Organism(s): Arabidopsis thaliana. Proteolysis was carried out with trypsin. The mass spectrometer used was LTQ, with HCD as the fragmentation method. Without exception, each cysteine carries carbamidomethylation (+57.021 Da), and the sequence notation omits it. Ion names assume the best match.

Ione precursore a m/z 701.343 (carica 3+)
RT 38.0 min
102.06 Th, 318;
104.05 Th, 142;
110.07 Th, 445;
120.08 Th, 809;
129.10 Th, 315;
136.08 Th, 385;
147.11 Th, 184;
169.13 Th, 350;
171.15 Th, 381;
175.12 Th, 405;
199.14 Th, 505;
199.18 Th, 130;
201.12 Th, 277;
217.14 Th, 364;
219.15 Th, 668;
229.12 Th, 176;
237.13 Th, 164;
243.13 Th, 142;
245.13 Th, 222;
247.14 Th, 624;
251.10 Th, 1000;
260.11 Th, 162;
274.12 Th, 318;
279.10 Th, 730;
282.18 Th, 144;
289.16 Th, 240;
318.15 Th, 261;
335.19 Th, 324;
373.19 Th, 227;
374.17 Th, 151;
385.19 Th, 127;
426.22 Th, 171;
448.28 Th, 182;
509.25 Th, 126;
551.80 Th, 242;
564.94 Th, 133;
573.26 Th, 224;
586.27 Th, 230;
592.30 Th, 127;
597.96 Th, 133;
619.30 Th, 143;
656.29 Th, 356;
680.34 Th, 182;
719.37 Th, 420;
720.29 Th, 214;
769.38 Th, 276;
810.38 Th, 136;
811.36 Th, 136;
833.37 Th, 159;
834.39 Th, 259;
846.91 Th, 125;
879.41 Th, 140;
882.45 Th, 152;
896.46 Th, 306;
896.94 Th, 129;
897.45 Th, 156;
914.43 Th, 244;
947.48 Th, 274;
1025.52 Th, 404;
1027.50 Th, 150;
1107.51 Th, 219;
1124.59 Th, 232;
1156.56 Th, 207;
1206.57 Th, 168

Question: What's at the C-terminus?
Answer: Arginine, symbol R.

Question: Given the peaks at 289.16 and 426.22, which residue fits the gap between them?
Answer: Gap: 137.06 | Match: histidine (H) | Residue mass: 137.06

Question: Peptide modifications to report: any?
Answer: Yes. Modification list: oxidation on M13 and oxidation on M14.

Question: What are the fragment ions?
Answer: E immonium at 102.06; M immonium at 104.05; H immonium at 110.07; F immonium at 120.08; y1 at 175.12; a2 at 219.15; b2 at 247.14; y2 at 289.16; y3 at 426.22; y4 at 573.26; y14^3 at 586.27; y5-64 at 656.29; y5 at 720.29; y6-64 at 769.38; y13^2 at 810.38; y6 at 833.37; y7-64 at 882.45; b8 at 914.43; y9-64 at 1124.59; b10 at 1156.56

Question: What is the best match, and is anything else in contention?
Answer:
1) FVVHNTSELELLM(+15.99)M(+15.99)HNR (99%)